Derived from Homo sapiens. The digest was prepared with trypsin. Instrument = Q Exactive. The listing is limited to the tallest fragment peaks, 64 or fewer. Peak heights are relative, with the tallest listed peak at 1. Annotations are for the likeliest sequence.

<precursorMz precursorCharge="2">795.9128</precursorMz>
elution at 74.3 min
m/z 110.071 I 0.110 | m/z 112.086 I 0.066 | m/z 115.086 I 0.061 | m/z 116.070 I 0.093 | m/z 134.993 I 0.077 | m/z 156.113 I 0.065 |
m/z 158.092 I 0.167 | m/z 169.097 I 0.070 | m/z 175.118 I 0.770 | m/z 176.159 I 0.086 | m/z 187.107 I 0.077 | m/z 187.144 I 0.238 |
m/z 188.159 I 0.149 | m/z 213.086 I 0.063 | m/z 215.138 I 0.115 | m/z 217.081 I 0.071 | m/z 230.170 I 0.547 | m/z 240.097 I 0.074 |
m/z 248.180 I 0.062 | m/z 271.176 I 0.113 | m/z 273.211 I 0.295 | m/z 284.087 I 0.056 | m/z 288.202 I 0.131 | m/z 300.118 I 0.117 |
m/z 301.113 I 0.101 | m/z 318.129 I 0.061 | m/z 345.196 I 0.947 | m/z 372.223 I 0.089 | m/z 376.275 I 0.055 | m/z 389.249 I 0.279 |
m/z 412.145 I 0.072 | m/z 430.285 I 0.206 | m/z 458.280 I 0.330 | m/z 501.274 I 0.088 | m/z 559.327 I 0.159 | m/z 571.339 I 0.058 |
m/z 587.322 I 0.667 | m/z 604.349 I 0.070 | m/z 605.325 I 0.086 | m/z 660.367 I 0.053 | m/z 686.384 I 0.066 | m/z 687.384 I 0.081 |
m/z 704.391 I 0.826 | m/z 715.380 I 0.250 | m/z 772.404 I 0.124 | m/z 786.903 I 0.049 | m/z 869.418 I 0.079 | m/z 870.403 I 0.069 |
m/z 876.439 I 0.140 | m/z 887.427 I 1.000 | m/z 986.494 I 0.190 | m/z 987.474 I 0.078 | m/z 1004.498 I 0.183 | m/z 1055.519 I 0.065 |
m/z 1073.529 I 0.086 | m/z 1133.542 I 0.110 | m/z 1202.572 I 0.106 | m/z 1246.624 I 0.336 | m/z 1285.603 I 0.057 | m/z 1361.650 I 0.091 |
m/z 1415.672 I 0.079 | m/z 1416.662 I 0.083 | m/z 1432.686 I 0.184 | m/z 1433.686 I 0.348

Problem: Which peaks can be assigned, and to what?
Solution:
mz,ion
175.12,y1 +R
288.20,y2 +I
389.25,y3 +T
605.33,y5 +SE
704.39,y6 +V
876.44,y8 +GD
1004.50,y9 +Q
1133.54,y10 +E
1246.62,y11 +L
345.20,b1 +[+229.1629]-D
458.28,b2 +L
587.32,b3 +E
715.38,b4 +Q
772.40,b5 +G
887.43,b6 +D
986.49,b7 +V
1073.53,b8 +S
1202.57,b9 +E
158.09,y1-NH3
271.18,y2-NH3
372.22,y3-NH3
686.38,y6-H2O
987.47,y9-NH3
869.42,b6-H2O
870.40,b6-NH3
1055.52,b8-H2O
1285.60,b10-H2O
430.29,a2
559.33,a3
687.38,a4
786.90,p-H2O 2+
169.10,int. VS-H2O
187.11,int. VS
187.14,int. TI-CO
215.14,int. TI
217.08,int. SE
300.12,int. SET-H2O
301.11,int. QGD
318.13,int. SET
112.09,immonium R-NH3
230.17,tag ion

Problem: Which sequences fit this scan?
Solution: [+229.1629]-DLEQGDVSETIR
Estimated probability: 99%